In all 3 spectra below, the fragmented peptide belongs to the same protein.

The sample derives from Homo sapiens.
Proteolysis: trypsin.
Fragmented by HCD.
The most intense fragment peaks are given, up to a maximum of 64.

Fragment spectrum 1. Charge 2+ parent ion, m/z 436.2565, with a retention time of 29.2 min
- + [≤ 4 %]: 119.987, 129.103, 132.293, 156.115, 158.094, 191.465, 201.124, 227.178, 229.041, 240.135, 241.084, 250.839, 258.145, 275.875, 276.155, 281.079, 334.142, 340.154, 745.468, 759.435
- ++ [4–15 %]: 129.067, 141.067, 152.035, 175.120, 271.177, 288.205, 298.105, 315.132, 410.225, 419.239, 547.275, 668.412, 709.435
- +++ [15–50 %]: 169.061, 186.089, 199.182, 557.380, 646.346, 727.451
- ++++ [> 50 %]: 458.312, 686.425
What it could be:
  GQEVGLLR (confidence 99%)
Matched peaks: 158.09 = a2+, 169.06 = b2-NH3+, 175.12 = y1+, 186.09 = b2+, 199.18 = int. LL-CO, 227.18 = int. LL, 271.18 = y2-NH3+, 288.21 = y2+, 298.11 = b3-NH3+, 315.13 = b3+, 458.31 = y4+, 557.38 = y5+, 668.41 = y6-H2O+, 686.43 = y6+

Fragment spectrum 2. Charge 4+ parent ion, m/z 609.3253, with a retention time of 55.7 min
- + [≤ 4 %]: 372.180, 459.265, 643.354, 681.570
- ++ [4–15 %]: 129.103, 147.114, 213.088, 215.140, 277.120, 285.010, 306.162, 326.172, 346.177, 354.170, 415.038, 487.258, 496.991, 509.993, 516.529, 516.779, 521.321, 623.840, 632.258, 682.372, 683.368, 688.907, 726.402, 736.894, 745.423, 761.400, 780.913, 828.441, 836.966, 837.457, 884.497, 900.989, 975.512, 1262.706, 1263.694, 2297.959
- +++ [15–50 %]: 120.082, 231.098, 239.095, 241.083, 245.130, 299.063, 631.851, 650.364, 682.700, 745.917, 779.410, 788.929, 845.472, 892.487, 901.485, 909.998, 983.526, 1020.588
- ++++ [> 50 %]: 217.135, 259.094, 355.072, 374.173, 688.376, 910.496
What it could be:
  EEIPFELSNLNQKLEEFRAK (confidence 99%)
Matched peaks: 120.08 = imm F, 129.10 = y1-H2O+, 147.11 = y1+, 217.14 = int. PF-CO, 231.10 = a2+, 241.08 = b2-H2O+, 245.13 = int. PF, 259.09 = b2+, 277.12 = int. FE, 354.17 = b3-H2O+, 372.18 = b3+, 374.17 = int. PFE, 459.27 = y11+++, 487.26 = int. EIPF, 516.53 = y17++++, 516.78 = y17++++ M+1, 521.32 = y4+, 631.85 = y10++, 650.36 = y5+, 688.38 = y17+++, 736.89 = y12-NH3++, 745.42 = y12++, 761.40 = y6-H2O+, 779.41 = y6+, 788.93 = y13++, 828.44 = b14++, 836.97 = y14-NH3++, 845.47 = y14++, 892.49 = y7+, 900.99 = y15-H2O++, 901.49 = y15-NH3++, 910.00 = y15++, 910.50 = y15++ M+1, 983.53 = y16++, 1020.59 = y8+, 1262.71 = y10+

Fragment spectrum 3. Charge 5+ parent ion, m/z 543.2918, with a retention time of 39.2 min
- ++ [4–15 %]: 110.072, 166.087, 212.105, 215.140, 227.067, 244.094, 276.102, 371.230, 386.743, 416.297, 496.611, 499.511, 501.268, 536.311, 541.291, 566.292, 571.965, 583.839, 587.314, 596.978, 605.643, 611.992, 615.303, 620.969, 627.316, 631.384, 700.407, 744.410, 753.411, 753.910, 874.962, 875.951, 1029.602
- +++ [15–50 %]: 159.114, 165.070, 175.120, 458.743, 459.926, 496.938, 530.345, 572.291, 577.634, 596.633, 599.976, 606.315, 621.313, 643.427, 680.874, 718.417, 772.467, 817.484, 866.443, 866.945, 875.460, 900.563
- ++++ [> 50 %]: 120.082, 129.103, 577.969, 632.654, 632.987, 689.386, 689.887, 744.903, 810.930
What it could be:
  IKELFSVM(ox)QDQPNHEKELNKIR (confidence 99%)
Matched peaks: 110.07 = imm H, 120.08 = imm F, 175.12 = y1+, 212.11 = int. PN, 244.09 = int. QD, 276.10 = int. M(ox)Q, 371.23 = b3+, 386.74 = y6++, 416.30 = y3+, 459.93 = y11+++, 530.35 = y4+, 583.84 = y9++, 631.38 = b5+, 632.65 = y15+++, 632.99 = y15+++ M+1, 643.43 = y5+, 680.87 = y11-NH3++, 689.39 = y11++, 689.89 = y11++ M+1, 700.41 = b6-H2O+, 718.42 = b6+, 744.41 = y12-H2O++, 744.90 = y12-NH3++, 753.41 = y12++, 753.91 = y12++ M+1, 772.47 = y6+, 810.93 = y13++, 817.48 = b7+, 866.44 = y14-NH3++, 866.95 = y14-NH3++ M+1, 874.96 = y14++, 900.56 = y7+, 1029.60 = y8+

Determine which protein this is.
Deuterosome assembly protein 1 (DEUP1, Q05D60).

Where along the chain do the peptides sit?
GQEVGLLR (65-72), EEIPFELSNLNQKLEEFRAK (130-149), IKELFSVMQDQPNHEKELNKIR (328-349).

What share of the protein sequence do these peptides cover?
8% coverage, from 50 of 604 residues.